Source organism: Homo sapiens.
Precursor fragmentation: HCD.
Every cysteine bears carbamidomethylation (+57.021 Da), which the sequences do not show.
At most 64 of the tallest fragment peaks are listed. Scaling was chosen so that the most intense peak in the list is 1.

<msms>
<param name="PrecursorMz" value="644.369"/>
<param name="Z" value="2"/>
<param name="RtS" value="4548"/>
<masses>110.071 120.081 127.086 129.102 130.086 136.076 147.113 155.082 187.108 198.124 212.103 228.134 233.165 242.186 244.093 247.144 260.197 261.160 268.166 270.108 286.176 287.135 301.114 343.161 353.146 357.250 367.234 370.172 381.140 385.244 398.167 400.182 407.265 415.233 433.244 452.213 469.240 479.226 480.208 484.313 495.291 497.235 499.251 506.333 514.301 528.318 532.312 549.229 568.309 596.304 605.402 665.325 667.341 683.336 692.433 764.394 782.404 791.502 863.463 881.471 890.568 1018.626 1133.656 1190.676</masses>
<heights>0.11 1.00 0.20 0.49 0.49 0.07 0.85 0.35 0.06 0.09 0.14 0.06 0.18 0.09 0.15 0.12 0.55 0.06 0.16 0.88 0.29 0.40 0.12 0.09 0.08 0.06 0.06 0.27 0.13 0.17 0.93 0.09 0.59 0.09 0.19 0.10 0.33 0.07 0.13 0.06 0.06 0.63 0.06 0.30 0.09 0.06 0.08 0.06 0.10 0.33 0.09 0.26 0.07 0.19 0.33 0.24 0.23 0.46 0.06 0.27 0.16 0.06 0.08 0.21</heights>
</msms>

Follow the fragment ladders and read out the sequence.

Given a precursor m/z of 644.369 and a charge of 2+, the neutral mass equals 1286.723 Da.

We read the y series from the C-terminus, starting from water plus a proton (19.018):
y1 147.113: +128.095 = K
y2 260.197: +113.084 = L/I
y3 407.265: +147.068 = F
y4 506.333: +99.068 = V
y5 605.402: +99.069 = V
y6 692.433: +87.031 = S
y7 791.502: +99.069 = V
y8 890.568: +99.066 = V
y9 1018.626: +128.058 = Q
y10 1133.656: +115.030 = D
y11 1190.676: +57.020 = G
From the last y ion to the intact peptide (MH+): 97.05 = P

b fragments, read from the N-terminus, starting with one proton (1.007):
b2 155.082: +154.075 = a gap that could be G + P
b3 270.108: +115.026 = D
b4 398.167: +128.059 = Q
b5 497.235: +99.068 = V
b6 596.304: +99.069 = V
b7 683.336: +87.032 = S
b8 782.404: +99.068 = V
b9 881.471: +99.067 = V
Mass difference, last b ion to MH+ minus H2O: 388.25 = an open gap

Peptide: PGDQVVSVVFIK | calculated mass: 1286.723 Da. Telling L from I takes more than these masses.

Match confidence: 99%
Peak labels: 147.113: y1 +K, 260.197: y2 +I, 407.265: y3 +F, 506.333: y4 +V, 605.402: y5 +V, 692.433: y6 +S, 791.502: y7 +V, 890.568: y8 +V, 1018.626: y9 +Q, 1133.656: y10 +D, 1190.676: y11 +G, 155.082: b2 +PG, 270.108: b3 +D, 398.167: b4 +Q, 497.235: b5 +V, 596.304: b6 +V, 683.336: b7 +S, 782.404: b8 +V, 881.471: b9 +V, 129.102: y1-H2O, 130.086: y1-NH3, 242.186: y2-H2O, 381.140: b4-NH3, 479.226: b5-H2O, 480.208: b5-NH3, 665.325: b7-H2O, 764.394: b8-H2O, 863.463: b9-H2O, 127.086: a2, 370.172: a4, 469.240: a5, 568.309: a6, 187.108: internal VS, 228.134: internal QV, 233.165: internal FI-CO, 244.093: internal DQ, 247.144: internal VF, 261.160: internal FI, 268.166: internal VVS-H2O, 286.176: internal VVS, 301.114: internal GDQ, 343.161: internal DQV, 385.244: internal VVSV, 400.182: internal GDQV, 433.244: internal SVVF, 120.081: immonium F